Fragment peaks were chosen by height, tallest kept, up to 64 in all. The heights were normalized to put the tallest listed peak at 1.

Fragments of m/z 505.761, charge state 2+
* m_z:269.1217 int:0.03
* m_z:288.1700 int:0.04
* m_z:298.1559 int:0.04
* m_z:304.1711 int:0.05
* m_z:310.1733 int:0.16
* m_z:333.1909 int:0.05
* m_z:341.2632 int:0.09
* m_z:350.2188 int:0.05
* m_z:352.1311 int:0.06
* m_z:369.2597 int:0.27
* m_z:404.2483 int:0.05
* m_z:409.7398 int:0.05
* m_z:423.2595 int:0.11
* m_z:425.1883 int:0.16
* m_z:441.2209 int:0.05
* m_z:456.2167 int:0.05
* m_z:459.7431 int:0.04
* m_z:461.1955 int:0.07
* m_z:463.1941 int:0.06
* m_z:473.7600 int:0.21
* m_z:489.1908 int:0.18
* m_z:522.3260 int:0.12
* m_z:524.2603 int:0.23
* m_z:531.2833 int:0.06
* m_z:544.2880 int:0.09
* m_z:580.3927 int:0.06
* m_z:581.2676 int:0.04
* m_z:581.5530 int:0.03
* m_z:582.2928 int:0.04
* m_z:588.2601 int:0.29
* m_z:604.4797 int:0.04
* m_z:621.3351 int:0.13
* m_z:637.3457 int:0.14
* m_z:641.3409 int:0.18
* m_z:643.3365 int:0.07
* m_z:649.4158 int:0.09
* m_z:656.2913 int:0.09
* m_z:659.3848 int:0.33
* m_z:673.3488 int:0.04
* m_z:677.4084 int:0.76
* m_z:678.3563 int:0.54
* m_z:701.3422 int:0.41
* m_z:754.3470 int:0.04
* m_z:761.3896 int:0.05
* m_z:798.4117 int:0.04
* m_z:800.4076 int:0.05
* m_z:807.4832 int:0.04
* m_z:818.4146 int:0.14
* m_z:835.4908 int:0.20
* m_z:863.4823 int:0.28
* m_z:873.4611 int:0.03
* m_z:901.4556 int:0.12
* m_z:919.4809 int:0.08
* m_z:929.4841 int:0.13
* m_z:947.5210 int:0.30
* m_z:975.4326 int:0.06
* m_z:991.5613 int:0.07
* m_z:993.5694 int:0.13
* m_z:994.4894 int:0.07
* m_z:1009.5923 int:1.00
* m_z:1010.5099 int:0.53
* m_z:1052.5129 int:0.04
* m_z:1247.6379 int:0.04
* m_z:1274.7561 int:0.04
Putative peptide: M(+15.99)GFHVIYK - confident
Monoisotopic mass: 1009.5055 Da | Cleavages seen: 5 of 7 | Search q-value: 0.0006 | Source protein: Histone-lysine N-methyltransferase SETDB1 (Setdb1, O88974) | Location: 638-645 | Taxon: Mus musculus | Neutral mass: 1009.507 Da
What each peak is:
310.17  y2
350.22  internal HVI
352.13  b3
423.26  y3
441.22  internal GFHV
461.20  a4
473.76  p-CH4SO++
489.19  b4
522.33  y4
524.26  b5-CH4SO
588.26  b5
637.35  b6-CH4SO
659.38  y5
673.35  a6
701.34  b6
800.41  b7-CH4SO
863.48  y7
1010.51  p

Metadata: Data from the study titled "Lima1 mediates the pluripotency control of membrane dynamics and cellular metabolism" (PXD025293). Sample origin: Mus musculus. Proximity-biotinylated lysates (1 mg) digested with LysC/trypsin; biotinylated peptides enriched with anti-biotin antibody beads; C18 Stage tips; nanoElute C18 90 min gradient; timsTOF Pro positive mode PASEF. Recorded for this sample: treatment: proximity-dependent biotinylation of Lima1 interactors; extract: anti-biotin antibody enrichment of biotinylated peptides. The proteins were cleaved with trypsin. The data come from timsTOF Pro. These are deconvoluted peaks, so an ion of higher charge, the precursor included, can appear at its 1+ m/z.